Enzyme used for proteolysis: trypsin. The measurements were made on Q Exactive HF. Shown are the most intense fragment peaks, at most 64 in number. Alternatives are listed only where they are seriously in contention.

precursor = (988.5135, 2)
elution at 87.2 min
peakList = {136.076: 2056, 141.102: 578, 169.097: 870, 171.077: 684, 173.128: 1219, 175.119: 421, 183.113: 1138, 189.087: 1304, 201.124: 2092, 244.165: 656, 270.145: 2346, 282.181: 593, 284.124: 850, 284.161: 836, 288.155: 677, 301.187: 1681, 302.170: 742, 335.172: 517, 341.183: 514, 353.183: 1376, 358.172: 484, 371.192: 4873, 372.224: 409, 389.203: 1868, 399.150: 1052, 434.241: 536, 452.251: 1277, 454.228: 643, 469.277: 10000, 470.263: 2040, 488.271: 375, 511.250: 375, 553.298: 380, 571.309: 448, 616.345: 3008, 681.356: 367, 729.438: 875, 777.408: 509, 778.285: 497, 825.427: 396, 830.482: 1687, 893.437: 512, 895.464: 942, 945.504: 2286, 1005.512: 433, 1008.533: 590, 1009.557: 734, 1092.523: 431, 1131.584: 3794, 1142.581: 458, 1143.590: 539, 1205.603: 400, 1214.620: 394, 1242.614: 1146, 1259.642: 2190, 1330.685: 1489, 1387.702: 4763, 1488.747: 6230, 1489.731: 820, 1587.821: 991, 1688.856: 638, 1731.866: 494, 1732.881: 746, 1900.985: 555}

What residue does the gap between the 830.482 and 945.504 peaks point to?
The gap equals 115.022 and corresponds to aspartate (D), which has a residue mass of 115.027.

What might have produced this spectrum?
STVTVTGAQWDTLFPAGPK, probability 0.99

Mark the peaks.
y2 +PK 244.165
y3 +G 301.187
y4 +A 372.224
y5 +P 469.277
y6 +F 616.345
y8 +TL 830.482
y9 +D 945.504
y10 +W 1131.584
y11 +Q 1259.642
y12 +A 1330.685
y13 +G 1387.702
y14 +T 1488.747
y15 +V 1587.821
y16 +T 1688.856
b2 +ST 189.087
b3 +V 288.155
b4 +T 389.203
b5 +V 488.271
y3-NH3 284.161
y5-NH3 452.251
y11-NH3 1242.614
b2-H2O 171.077
b3-H2O 270.145
b4-H2O 371.192
b5-H2O 470.263
b6-H2O 571.309
b14-H2O 1489.731
int(PA-CO) 141.102
int(PA) 169.097
int(TV-CO) 173.128
int(TV-H2O) 183.113
int(TV) 201.124
int(TVT) 302.170
int(TGAQ) 358.172